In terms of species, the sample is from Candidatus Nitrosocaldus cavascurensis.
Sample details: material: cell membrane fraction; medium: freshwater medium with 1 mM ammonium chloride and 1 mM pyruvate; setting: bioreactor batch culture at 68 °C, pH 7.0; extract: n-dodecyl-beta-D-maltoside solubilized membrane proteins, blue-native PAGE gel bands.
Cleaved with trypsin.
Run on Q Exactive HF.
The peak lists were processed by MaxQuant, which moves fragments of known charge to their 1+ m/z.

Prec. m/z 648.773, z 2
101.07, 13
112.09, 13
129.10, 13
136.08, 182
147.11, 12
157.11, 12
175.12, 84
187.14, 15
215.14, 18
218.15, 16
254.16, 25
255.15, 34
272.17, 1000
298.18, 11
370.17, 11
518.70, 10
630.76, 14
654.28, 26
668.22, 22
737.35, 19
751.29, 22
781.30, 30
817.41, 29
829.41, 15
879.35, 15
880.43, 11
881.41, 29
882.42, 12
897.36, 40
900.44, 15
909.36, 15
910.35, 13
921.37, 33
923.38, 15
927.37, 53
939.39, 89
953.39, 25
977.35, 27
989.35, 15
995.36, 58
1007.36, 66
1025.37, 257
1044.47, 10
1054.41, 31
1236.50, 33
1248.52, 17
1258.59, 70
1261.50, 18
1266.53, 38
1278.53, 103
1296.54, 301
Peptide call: IEDSALNEDPR plus a calcium ion in place of two protons (+37.947 Da), site not determined (fairly high)
Source protein: Putative Surface associated S-layer protein (NCAV_0187, A0A2K5AP30)
Species: Candidatus Nitrosocaldus
Precursor neutral mass: 1295.531 Da
Interpreted peaks: {"175.12": "y1", "272.17": "y2", "939.39": "y8", "1054.41": "y9", "910.35": "b8", "1025.37": "b9", "157.11": "y1-H2O", "254.16": "y2-H2O", "255.15": "y2-NH3", "370.17": "y3-NH3", "921.37": "y8-H2O", "518.70": "y9-H2O²⁺", "1007.36": "b9-H2O", "215.14": "a2", "1296.54": "prec", "112.09": "imm R-NH3"}